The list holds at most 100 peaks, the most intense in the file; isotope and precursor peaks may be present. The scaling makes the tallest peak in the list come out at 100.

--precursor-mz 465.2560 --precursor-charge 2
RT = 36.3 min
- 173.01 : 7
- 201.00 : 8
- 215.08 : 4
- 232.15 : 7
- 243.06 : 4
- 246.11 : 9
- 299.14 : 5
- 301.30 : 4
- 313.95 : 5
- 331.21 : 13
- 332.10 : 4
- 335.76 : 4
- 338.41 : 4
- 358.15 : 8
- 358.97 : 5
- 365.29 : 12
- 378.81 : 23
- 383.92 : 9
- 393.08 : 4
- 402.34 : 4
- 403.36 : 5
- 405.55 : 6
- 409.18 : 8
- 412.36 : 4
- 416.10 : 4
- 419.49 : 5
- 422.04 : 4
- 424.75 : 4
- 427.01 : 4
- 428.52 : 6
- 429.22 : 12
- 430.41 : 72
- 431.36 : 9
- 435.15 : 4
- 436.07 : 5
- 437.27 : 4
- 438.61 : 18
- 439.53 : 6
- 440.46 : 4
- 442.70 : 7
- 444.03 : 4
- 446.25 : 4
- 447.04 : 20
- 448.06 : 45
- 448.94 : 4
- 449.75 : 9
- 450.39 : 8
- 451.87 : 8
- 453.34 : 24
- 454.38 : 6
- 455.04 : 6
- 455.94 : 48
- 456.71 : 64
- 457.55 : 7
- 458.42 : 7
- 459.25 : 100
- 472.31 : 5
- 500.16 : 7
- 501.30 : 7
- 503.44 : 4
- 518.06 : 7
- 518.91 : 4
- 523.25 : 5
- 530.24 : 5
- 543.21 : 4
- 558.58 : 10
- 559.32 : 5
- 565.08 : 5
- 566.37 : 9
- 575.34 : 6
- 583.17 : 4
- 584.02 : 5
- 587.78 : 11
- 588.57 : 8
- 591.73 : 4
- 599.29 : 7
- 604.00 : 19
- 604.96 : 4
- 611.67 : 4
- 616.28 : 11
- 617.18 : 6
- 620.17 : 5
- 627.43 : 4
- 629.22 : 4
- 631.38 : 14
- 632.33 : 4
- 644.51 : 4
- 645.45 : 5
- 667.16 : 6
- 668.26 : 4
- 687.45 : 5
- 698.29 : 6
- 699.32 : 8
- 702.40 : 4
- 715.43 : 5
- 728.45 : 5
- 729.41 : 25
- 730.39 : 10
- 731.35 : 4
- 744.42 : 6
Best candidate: AELDAVVGR, probability 50%; alternatively AEIDAVVGR, probability 50%
Neutral mass: 928.497 Da
Fragment assignments (first sequence):
  201.00 b2
  232.15 y2
  331.21 y3
  365.29 y7^2+
  429.22 b4
  430.41 y4
  431.36 y4 isotope
  456.71 p-H2O^2+
  500.16 b5
  501.30 y5
  616.28 y6
  617.18 y6 isotope
  698.29 b7
  729.41 y7
  730.39 y7 isotope

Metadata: Only two runs are present: one labelled as a control and one labelled 'PDSSalt', probably a salt treatment or a different sample type. The proteins had been digested by trypsin. Which fragmentation method? CID. Fragment tolerance: 0.5 m/z.